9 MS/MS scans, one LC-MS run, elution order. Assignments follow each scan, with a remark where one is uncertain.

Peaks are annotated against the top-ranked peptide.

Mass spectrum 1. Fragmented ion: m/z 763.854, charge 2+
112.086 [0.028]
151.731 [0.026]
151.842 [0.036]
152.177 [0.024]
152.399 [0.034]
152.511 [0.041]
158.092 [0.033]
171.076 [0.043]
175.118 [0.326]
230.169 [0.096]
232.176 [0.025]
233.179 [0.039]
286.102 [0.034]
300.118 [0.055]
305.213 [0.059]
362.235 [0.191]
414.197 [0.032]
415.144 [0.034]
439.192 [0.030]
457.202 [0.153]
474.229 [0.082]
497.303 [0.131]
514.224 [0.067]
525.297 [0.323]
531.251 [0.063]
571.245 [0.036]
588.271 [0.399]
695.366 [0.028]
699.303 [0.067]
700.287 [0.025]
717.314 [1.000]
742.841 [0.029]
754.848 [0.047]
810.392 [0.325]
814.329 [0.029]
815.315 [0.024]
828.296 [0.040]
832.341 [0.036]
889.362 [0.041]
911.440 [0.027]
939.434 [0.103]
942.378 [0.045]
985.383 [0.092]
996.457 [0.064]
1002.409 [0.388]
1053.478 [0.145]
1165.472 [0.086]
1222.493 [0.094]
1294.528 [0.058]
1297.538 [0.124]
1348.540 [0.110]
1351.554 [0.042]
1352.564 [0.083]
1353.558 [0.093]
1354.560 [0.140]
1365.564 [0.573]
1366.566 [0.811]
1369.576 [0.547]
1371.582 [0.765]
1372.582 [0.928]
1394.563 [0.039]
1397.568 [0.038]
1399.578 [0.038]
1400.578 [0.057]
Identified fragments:
112.086 → Imm-R-NH3
158.092 → y1-NH3
171.076 → internal P[+15.9949]G
175.118 → y1
286.102 → internal P[+15.9949]GD
300.118 → internal P[+15.9949]GE
305.213 → intact tag
362.235 → b1
415.144 → internal P[+15.9949]GDE
457.202 → y4-NH3
474.229 → y4
497.303 → a2
514.224 → y5-NH3
525.297 → b2
531.251 → y5
571.245 → y6-NH3
588.271 → y6
695.366 → b4
699.303 → y7-H2O
700.287 → y7-NH3
717.314 → y7
754.848 → p-H2O++
810.392 → b5
814.329 → y8-H2O
815.315 → y8-NH3
832.341 → y8
889.362 → y9
911.440 → a6
939.434 → b6
985.383 → y10-NH3
996.457 → b7
1002.409 → y10
1053.478 → b8
1165.472 → y11
Sequences that fit:
  [+304.2071]-GYP[+15.9949]GDEGGP[+15.9949]GER	0.75

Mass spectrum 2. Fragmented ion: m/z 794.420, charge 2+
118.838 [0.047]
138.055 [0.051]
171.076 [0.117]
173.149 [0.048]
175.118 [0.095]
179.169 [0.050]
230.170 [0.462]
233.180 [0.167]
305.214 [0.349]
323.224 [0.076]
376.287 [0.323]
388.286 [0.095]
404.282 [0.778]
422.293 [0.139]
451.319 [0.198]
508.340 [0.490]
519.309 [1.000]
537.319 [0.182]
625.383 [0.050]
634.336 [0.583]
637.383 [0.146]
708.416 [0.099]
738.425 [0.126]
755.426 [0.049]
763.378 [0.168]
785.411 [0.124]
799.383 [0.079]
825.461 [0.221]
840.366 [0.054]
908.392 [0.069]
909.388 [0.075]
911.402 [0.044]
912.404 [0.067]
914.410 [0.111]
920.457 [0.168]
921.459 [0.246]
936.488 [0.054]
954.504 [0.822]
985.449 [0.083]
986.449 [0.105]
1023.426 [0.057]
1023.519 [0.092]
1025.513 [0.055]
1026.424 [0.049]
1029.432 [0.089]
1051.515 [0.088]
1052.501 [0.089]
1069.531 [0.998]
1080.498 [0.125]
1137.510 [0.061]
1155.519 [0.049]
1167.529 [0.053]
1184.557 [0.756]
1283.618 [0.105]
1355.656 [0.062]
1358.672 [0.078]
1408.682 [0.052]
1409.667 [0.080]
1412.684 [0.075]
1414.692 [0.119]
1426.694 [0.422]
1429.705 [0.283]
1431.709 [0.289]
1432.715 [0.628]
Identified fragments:
305.214 → intact tag
376.287 → a1
404.282 → b1
451.319 → y1
508.340 → y2
519.309 → b2
634.336 → b3
637.383 → y3
738.425 → y4
763.378 → b4
785.411 → p-H2O++
825.461 → y5
936.488 → y6-H2O
954.504 → y6
1051.515 → y7-H2O
1052.501 → y7-NH3
1069.531 → y7
1080.498 → b7
1137.510 → b8
1167.529 → y8-NH3
1184.557 → y8
Sequences that fit:
  [+304.2071]-VN[+0.9840]DESTEGK[+304.2071]	0.99
Modifications: a TMTpro tag on the N-terminus, deamidation on N2 and a TMTpro tag on K9
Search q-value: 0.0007
Residues the ladder does not order: none

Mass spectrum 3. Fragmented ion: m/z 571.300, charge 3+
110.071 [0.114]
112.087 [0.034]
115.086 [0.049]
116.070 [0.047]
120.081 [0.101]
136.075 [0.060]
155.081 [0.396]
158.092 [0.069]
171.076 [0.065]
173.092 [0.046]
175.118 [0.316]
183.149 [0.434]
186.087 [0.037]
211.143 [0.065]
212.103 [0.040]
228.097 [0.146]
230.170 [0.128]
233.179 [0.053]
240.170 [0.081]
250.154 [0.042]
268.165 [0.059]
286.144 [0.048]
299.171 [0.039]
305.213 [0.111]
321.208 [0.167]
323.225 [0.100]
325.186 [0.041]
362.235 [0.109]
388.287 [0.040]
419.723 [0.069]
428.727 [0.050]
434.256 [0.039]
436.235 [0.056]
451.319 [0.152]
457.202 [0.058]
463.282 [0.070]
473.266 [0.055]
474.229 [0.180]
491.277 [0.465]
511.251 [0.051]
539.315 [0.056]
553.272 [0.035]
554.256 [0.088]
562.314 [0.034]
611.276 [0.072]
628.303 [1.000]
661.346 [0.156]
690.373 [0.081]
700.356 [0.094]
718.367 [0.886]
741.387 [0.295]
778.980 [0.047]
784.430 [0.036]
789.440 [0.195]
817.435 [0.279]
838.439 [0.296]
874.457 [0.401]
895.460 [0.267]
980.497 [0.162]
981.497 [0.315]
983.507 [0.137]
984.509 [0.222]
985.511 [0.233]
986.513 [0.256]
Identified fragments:
112.087 → Imm-R-NH3
155.081 → internal GP
158.092 → y1-NH3
171.076 → internal P[+15.9949]G
175.118 → y1
183.149 → internal PI-CO
211.143 → internal PI
228.097 → internal P[+15.9949]GG
268.165 → internal GPI
286.144 → y5++
305.213 → intact tag
325.186 → internal GPIG
362.235 → b1
419.723 → y8++
457.202 → y4-NH3
463.282 → a2
473.266 → b2-H2O
474.229 → y4
491.277 → b2
553.272 → y5-H2O
554.256 → y5-NH3
611.276 → y6-NH3
628.303 → y6
661.346 → b4
690.373 → a5
700.356 → b5-H2O
718.367 → b5
741.387 → y7
789.440 → a6
817.435 → b6
838.439 → y8
874.457 → b7
895.460 → y9
Sequences that fit:
  [+304.2071]-GEP[+15.9949]GGVGPIGPP[+15.9949]GER	0.75

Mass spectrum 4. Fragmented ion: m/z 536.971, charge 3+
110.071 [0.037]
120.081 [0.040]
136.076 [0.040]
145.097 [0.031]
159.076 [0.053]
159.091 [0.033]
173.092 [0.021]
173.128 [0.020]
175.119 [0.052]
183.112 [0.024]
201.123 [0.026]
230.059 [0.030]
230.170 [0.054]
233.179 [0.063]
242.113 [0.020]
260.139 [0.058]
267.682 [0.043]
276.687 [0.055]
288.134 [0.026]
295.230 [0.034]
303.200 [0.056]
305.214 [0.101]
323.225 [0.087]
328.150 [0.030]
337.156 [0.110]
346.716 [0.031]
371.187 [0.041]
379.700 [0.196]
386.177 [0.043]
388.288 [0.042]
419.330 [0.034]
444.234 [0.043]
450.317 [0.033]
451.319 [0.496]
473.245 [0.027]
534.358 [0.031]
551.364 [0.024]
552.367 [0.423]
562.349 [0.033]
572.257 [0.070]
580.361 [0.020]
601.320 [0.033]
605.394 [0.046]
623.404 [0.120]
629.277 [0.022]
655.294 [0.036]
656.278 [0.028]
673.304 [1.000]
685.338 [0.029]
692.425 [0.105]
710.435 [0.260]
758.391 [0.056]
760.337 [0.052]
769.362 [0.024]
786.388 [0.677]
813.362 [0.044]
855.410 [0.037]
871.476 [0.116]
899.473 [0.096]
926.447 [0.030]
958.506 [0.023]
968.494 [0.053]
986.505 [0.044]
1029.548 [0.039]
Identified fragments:
145.097 → internal AT-CO
159.076 → internal SA
159.091 → Imm-W
173.092 → internal AT
173.128 → internal IS-CO
183.112 → internal IS-H2O
201.123 → internal IS
260.139 → a2
267.682 → y2-H2O++
276.687 → y2++
288.134 → b2
303.200 → y3-H2O++
305.214 → intact tag
328.150 → b5-H2O++
337.156 → b5++
346.716 → y4-H2O++
386.177 → internal RND
444.234 → b3
451.319 → y1
534.358 → y2-H2O
552.367 → y2
572.257 → internal WRND
605.394 → y3-H2O
623.404 → y3
655.294 → b5-H2O
656.278 → b5-NH3
673.304 → b5
692.425 → y4-H2O
710.435 → y4
758.391 → a6
769.362 → b6-NH3
786.388 → b6
871.476 → a7
899.473 → b7
958.506 → a8
968.494 → b8-H2O
986.505 → b8
Sequences that fit:
  TWRNDLISATK[+304.2071]	0.99
Modifications: a TMTpro tag on K11
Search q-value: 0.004
Residues the ladder does not order: T1-W2, N4-D5

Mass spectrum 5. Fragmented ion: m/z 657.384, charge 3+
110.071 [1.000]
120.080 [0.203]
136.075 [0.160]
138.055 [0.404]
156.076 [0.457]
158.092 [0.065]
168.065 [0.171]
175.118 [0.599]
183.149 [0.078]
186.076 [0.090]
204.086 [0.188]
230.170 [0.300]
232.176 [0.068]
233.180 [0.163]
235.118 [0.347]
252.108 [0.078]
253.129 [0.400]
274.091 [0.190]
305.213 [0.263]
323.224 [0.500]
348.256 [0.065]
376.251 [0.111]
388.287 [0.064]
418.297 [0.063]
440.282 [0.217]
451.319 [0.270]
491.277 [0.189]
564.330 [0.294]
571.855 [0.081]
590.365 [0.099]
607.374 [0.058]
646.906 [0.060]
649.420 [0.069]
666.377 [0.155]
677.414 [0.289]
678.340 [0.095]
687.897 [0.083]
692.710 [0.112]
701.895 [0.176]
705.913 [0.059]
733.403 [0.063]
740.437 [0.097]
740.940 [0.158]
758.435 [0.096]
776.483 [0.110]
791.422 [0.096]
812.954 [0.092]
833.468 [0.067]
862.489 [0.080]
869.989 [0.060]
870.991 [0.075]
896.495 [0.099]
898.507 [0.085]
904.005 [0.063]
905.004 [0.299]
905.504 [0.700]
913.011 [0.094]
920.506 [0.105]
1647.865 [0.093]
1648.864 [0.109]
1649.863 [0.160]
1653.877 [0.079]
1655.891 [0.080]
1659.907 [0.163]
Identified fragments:
158.092 → y1-NH3
175.118 → y1
305.213 → intact tag
348.256 → a1
376.251 → b1
491.277 → b2
590.365 → b5++
646.906 → b6++
678.340 → y6
740.437 → y10++
740.940 → b8++
791.422 → y7
Sequences that fit:
  [+304.2071]-ADLE[+14.0157]K[+304.2071]LTSLSDR	0.85
Modifications: a TMTpro tag on the N-terminus, methylation on E4 and a TMTpro tag on K5
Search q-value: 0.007
Residues the ladder does not order: L3-K5, T7-S8, L9-D11

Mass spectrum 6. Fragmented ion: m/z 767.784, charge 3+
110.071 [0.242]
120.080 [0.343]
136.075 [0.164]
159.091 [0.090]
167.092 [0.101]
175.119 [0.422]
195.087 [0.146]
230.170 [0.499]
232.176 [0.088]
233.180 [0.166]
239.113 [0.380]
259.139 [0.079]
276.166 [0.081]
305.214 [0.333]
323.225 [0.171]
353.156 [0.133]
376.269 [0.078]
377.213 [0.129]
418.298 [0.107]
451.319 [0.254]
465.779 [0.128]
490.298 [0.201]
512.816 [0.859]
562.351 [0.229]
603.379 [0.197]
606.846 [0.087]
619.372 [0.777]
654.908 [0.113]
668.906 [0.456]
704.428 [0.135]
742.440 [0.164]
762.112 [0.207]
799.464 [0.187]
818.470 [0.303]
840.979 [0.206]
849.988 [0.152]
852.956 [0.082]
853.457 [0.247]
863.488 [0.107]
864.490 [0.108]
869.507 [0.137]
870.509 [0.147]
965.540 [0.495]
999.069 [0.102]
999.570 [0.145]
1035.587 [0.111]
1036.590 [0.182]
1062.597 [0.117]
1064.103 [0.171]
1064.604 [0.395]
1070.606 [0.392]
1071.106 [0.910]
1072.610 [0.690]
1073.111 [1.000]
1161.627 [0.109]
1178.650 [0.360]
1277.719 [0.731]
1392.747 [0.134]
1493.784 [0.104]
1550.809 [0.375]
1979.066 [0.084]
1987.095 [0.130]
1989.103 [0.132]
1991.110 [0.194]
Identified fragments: none
Sequences that fit: unidentified

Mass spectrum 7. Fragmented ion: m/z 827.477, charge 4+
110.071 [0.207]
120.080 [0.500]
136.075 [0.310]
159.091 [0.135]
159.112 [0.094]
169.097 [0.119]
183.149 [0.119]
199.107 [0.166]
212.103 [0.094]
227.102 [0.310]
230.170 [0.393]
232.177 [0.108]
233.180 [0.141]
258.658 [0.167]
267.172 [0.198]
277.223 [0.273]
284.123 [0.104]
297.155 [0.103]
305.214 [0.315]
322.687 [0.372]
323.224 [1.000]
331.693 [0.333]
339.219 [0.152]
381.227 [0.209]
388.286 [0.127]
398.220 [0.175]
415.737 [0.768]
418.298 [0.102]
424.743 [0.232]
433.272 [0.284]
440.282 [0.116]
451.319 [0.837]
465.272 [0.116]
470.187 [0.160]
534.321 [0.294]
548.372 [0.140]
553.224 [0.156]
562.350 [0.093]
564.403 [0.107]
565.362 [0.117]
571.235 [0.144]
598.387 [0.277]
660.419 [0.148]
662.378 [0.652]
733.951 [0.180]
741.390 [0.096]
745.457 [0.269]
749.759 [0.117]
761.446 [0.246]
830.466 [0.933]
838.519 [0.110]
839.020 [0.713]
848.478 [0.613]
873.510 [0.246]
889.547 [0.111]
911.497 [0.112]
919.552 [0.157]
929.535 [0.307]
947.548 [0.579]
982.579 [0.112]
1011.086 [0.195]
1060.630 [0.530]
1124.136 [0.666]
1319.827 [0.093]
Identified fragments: none
Sequences that fit: no peptide assigned

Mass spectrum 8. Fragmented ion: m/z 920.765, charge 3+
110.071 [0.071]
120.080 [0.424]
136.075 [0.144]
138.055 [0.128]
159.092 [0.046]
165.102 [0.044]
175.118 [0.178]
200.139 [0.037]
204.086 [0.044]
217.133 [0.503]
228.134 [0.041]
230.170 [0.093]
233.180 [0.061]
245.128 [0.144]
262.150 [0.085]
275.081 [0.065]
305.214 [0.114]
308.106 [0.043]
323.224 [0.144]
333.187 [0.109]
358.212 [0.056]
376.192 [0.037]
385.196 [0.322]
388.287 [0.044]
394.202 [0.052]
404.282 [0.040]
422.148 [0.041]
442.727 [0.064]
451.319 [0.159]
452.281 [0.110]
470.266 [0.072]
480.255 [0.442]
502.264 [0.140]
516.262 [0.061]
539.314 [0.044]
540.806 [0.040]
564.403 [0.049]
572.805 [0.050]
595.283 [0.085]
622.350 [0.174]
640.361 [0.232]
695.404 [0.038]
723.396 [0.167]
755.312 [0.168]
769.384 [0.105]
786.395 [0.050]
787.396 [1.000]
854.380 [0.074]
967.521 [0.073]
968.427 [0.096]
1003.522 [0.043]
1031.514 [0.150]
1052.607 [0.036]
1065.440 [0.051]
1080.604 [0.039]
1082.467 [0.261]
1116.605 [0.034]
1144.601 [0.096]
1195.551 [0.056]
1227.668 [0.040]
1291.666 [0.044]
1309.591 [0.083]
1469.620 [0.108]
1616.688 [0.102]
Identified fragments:
120.080 → Imm-F
175.118 → y1
200.139 → internal NI-CO
217.133 → internal PF-CO
228.134 → internal NI
245.128 → internal PF
262.150 → y2
275.081 → internal C[+57.0215]N
305.214 → intact tag
308.106 → internal FC[+57.0215]
333.187 → y3
358.212 → internal PFL
422.148 → internal FC[+57.0215]N
452.281 → b1
480.255 → y4
539.314 → b2
595.283 → y5
622.350 → b3-H2O
640.361 → b3
723.396 → b4-CH4SO
755.312 → y6
769.384 → b4-H2O
787.396 → b4
854.380 → y7
967.521 → b6-CH4SO
968.427 → y8
1003.522 → a6
1031.514 → b6
1065.440 → y9-NH3
1080.604 → b7-CH4SO
1082.467 → y9
1116.605 → a7
1144.601 → b7
1195.551 → y10
1227.668 → b8-CH4SO
1291.666 → b8
1309.591 → y11
1469.620 → y12
1616.688 → y13
Sequences that fit:
  [+304.2071]-FSTM[+15.9949]PFLFC[+57.0215]NINNVC[+57.0215]N[+0.9840]FASR	0.99
Modifications: a TMTpro tag on the N-terminus, oxidation on M4, carbamidomethylation on C9, carbamidomethylation on C15 and deamidation on N16
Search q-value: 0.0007
Residues the ladder does not order: P5-F6

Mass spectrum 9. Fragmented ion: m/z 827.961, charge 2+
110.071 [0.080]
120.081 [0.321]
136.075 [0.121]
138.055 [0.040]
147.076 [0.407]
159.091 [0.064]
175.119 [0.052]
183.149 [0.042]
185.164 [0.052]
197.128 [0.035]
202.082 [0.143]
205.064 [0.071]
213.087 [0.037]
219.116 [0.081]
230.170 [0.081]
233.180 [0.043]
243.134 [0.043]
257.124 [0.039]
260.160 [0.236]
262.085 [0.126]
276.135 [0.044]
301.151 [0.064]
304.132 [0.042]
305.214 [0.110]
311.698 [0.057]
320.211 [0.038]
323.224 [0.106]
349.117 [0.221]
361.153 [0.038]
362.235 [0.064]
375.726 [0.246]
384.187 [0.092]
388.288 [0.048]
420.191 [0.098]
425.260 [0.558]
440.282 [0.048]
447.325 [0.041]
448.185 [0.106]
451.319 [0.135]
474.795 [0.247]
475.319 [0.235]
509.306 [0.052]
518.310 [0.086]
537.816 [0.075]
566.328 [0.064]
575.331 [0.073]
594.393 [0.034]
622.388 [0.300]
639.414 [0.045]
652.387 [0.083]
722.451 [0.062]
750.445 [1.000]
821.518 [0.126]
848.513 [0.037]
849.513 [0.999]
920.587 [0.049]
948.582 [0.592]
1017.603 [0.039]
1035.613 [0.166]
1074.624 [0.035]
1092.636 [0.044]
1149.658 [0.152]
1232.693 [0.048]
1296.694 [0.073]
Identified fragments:
120.081 → Imm-F
147.076 → y1
202.082 → internal SGG
205.064 → internal GM[+15.9949]
243.134 → y2-NH3
260.160 → y2
262.085 → internal GGM[+15.9949]
276.135 → internal FQ
301.151 → internal VSGG
304.132 → internal GM[+15.9949]V
305.214 → intact tag
349.117 → internal SGGM[+15.9949]
361.153 → internal GGM[+15.9949]V
362.235 → b1
447.325 → a2
475.319 → b2
594.393 → a3
622.388 → b3
722.451 → a4
750.445 → b4
821.518 → a5
849.513 → b5
920.587 → a6
948.582 → b6
1017.603 → b7-H2O
1035.613 → b7
1074.624 → b8-H2O
1092.636 → b8
1149.658 → b9
1232.693 → b10-CH4SO
1296.694 → b10
Sequences that fit:
  [+304.2071]-GLFQVVSGGM[+15.9949]VLQ	0.99
Modifications: a TMTpro tag on the N-terminus and oxidation on M10
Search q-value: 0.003
Residues the ladder does not order: none

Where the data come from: The sample derives from Homo sapiens. For digestion, trypsin was used. Mass spectrometer: Orbitrap Exploris 480. Fragmentation method: HCD.